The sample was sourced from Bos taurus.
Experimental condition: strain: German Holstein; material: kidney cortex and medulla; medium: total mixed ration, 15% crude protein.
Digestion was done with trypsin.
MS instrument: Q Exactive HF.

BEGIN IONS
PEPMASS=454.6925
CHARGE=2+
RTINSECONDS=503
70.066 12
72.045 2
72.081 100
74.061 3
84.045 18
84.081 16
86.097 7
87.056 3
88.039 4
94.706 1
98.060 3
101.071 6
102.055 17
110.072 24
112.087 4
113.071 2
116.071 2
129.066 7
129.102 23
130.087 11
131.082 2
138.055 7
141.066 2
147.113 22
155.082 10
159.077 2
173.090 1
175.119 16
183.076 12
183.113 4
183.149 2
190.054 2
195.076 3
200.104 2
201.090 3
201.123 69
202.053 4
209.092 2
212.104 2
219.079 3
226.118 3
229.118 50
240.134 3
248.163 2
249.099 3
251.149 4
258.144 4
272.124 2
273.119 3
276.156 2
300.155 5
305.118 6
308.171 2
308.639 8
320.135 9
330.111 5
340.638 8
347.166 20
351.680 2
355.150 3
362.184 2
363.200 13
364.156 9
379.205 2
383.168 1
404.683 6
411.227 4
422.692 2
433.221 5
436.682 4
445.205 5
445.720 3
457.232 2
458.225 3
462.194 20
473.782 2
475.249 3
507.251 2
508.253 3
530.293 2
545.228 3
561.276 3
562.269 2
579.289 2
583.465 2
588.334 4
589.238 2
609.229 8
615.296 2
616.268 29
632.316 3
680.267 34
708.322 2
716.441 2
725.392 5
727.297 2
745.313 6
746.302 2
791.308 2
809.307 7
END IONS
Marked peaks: y1 175.119, y3 347.166, y4 462.194, y5 609.229, y5 2+ 305.118, y6 680.267, y6 2+ 340.638, y7 809.307, b2 229.118, b3 300.155, y2-NH3 273.119, y5-CH4SO 545.228, y6-CH4SO 616.268, y6-CH4SO 2+ 308.639, y7-CH4SO 745.313, a2 201.123, precursor-CH4SO 2+ 422.692, AM[+15.9949] internal 219.079, imm(V) 72.081, imm(E-H2O) 84.045, imm(D) 88.039, imm(E) 102.055, imm(R-NH3) 112.087
Likeliest peptide: VEAM[+15.9949]DGDR
Est. probability: 99%
Close rivals: none
Modifications: oxidation on M4; Calculated mass: 907.3705 Da; Precursor mass error: -0.1 ppm; From protein: Cadherin related family member 2 (CDHR2, A0ABI0NJ88); Taxon: Bos taurus; Measured neutral mass: 907.370 Da; Stretches of unproven order: G6-D7